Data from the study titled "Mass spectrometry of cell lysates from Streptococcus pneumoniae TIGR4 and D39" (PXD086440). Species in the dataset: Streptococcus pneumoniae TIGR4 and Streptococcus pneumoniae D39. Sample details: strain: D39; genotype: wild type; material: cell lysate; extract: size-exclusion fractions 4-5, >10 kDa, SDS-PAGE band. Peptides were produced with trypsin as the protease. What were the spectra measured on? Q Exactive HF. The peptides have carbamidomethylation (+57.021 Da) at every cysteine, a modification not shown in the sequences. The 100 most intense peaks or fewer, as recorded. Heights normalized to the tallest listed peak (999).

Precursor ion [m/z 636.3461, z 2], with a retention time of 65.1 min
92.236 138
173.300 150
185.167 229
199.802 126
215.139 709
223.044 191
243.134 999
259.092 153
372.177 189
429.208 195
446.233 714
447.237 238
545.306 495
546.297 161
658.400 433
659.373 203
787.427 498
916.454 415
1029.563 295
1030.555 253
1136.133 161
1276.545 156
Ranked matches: {"IELEEIVPSSR": 0.98}
PTMs: none; Formula: C55H94N14O20; Error: +0.6 ppm; Matched intensity: 69%; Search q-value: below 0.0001; From protein: ABC transporter, ATP-binding protein (SPD_2057, A0A0H2ZME2); Protein's organism: Streptococcus pneumoniae; Measured neutral mass: 1270.678 Da; Order not fixed by the main ion series: I1-E2, L3-E4, P8-R11
Peak labels:
a2: 215.139
b2: 243.134
internal EE: 259.092
internal ELE: 372.177
y4-NH3: 429.208
y4: 446.233
y4+i: 447.237
y5: 545.306
y6: 658.400
y7: 787.427
y9: 1029.563